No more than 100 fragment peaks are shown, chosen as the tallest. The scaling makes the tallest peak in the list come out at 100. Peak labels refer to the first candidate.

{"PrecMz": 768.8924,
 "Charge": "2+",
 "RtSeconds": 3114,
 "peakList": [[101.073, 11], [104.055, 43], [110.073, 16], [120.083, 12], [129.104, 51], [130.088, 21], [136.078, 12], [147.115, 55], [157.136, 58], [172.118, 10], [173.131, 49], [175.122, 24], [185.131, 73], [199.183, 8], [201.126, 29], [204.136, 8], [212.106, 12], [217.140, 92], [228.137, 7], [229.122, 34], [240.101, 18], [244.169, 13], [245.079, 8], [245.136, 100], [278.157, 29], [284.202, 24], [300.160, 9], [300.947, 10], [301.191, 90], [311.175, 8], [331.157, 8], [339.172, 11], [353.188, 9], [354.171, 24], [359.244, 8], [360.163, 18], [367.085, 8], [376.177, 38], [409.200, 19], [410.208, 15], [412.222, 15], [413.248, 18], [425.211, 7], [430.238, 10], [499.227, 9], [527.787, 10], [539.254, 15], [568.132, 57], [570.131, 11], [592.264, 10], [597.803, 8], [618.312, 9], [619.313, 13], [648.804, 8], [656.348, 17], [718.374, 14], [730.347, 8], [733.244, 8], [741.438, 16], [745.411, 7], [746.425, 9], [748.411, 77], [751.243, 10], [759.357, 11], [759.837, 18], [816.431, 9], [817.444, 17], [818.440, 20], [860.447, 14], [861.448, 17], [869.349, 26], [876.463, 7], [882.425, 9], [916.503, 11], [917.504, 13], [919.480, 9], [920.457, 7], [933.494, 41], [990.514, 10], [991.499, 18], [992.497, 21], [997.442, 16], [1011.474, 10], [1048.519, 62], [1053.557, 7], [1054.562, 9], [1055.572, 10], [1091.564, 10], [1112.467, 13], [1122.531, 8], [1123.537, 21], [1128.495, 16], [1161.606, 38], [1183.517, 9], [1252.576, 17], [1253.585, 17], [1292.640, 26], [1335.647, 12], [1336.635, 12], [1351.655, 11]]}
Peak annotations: 245.136 b2 | 217.140 a2 | 748.411 y6 | 1048.519 y9 | 104.055 imm(M) | 933.494 y8 | 1161.606 y10 | 376.177 b3 | 1292.640 y11 | 175.122 y1 | 360.163 int(MIN[Deamidated]) | 136.078 imm(Y) | 101.073 imm(Q) | 359.244 y3 | 876.463 y7
Putative peptide: MLMIN[Deamidated]GQPYEIAR
Chance of being right: 99%
Chemical formula: C67H109N17O20S2; Monoisotopic mass: 1535.7476 Da; Backbone bonds with an ion: 8 of 12; From protein: DUF1027 domain-containing protein (BTBSAS_10106, A0A1D2LL36); Precursor neutral mass: 1535.770 Da

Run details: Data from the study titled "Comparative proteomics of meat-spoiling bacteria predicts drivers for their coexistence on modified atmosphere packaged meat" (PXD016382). Experimental condition: material: bacterial cells; medium: meat simulation medium; time: exponential growth phase. Peptides were generated by digestion with trypsin. The fragmentation method was HCD, and the measurements were made on Q Exactive HF-X.